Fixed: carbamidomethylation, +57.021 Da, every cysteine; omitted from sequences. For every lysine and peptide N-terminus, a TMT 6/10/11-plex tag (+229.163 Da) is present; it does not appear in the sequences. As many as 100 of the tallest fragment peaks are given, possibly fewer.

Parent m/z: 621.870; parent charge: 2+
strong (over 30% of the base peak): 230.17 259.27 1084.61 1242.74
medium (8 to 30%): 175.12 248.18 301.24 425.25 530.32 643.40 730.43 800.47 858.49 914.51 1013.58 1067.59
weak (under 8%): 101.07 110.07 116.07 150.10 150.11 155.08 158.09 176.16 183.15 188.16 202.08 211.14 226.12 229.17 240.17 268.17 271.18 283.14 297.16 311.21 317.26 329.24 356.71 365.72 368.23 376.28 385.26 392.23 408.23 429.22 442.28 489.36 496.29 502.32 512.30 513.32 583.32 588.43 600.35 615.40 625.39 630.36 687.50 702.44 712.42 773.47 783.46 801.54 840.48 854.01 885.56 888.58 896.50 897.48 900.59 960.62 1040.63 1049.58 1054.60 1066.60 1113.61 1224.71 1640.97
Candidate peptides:
  VNSISAGPIR [firm]
Formula: C51[13C]4H96N15[15N]O16 | Theoretical neutral mass: 1241.7295 Da | Cleavages seen: 8 of 9 | Source protein: Enoyl-[acyl-carrier-protein] reductase [NADH] FabI (fabI, P54616) | Taxon: Bacillus subtilis | Precursor neutral mass: 1241.725 Da | Residues whose order the peaks leave open: P8-I9
Fragment matches:
* 175.12 = y1 +R
* 385.26 = y3 +PI
* 442.28 = y4 +G
* 513.32 = y5 +A
* 600.35 = y6 +S
* 800.47 = y8 +SI
* 914.51 = y9 +N
* 329.24 = b1 +V
* 530.32 = b3 +NS
* 643.40 = b4 +I
* 730.43 = b5 +S
* 858.49 = b7 +AG
* 158.09 = y1-NH3
* 271.18 = y2-NH3
* 368.23 = y3-NH3
* 425.25 = y4-NH3
* 496.29 = y5-NH3
* 583.32 = y6-NH3
* 896.50 = y9-H2O
* 897.48 = y9-NH3
* 512.30 = b3-H2O
* 625.39 = b4-H2O
* 712.42 = b5-H2O
* 783.46 = b6-H2O
* 840.48 = b7-H2O
* 301.24 = a1
* 502.32 = a3
* 615.40 = a4
* 702.44 = a5
* 1242.74 = prec
* 226.12 = int AGP
* 268.17 = int GPI
* 230.17 = tag ion

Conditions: The material is from Bacillus subtilis PY79. Conditions of this sample: strain: PY79; material: mature spores; extract: high pH reversed-phase peptide fraction; fraction: 7. Digestion was done with trypsin. The experiment used Orbitrap Fusion as its mass spectrometer.